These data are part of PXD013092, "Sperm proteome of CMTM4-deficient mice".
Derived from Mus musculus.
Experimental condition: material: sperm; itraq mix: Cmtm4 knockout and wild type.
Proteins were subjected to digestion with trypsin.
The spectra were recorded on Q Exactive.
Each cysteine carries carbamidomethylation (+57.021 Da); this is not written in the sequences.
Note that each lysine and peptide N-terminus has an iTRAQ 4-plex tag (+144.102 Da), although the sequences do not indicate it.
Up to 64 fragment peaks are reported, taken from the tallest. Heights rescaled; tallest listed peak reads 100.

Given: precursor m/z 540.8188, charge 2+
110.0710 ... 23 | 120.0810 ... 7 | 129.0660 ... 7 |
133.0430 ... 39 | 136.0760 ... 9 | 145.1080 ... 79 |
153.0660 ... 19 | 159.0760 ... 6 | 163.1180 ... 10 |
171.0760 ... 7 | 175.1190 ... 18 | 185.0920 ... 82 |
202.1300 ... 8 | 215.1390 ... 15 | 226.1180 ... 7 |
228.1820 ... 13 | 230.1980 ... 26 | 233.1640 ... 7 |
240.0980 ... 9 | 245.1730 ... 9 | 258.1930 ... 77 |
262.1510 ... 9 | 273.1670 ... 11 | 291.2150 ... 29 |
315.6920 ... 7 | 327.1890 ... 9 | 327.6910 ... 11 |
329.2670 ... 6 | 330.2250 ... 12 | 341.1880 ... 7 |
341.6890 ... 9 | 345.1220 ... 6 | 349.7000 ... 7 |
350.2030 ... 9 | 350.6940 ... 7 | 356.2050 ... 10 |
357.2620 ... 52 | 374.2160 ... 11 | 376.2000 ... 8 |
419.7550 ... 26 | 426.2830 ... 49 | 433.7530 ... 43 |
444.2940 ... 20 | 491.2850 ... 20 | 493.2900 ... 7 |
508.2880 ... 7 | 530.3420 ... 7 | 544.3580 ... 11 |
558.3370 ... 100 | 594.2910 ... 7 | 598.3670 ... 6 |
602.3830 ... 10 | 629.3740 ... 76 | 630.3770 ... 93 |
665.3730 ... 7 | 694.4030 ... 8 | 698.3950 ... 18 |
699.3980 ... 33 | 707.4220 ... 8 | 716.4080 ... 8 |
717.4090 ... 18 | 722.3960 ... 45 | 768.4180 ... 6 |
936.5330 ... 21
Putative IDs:
- GATYGKPV (good, 85%)
PTMs: only the fixed ones
Formula: C44[13C]6H81N11[15N]2O13
Theoretical neutral mass: 1079.6219 Da
Error: +1.1 ppm
Intensity explained: 16%
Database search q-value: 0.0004
Measured neutral mass: 1079.623 Da
Fragment matches: intact tag (145.1080) | b6^2 (433.7530) | y2 (215.1390) | b2 (273.1670) | y4 (544.3580) | b3 (374.2160) | b3-18 (356.2050) | a2 (245.1730) | immonium Y (136.0760) | b1 (202.1300) | y5 (707.4220)